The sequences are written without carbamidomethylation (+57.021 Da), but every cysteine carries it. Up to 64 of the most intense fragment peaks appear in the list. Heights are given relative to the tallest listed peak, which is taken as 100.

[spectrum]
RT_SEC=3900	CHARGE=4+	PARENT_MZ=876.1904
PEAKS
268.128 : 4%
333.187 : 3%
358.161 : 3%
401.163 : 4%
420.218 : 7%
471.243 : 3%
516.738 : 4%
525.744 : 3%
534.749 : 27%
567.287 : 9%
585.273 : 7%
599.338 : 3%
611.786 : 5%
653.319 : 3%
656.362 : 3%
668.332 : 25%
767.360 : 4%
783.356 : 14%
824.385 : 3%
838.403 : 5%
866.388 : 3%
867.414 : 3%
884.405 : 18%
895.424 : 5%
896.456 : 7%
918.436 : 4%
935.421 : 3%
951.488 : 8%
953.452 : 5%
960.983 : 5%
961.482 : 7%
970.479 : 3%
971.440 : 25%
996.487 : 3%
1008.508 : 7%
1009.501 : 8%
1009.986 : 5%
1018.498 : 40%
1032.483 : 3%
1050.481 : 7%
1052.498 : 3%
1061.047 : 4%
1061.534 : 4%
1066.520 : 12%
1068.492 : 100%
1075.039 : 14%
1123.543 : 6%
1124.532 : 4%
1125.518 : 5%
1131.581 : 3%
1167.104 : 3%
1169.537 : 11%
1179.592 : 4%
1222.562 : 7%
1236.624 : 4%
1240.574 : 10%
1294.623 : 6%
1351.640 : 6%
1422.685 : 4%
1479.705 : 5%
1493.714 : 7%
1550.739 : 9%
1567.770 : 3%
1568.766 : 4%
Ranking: unknown

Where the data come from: The origin of the sample is Phaeodactylum tricornutum. Digest: trypsin. Instrument = Q Exactive Plus.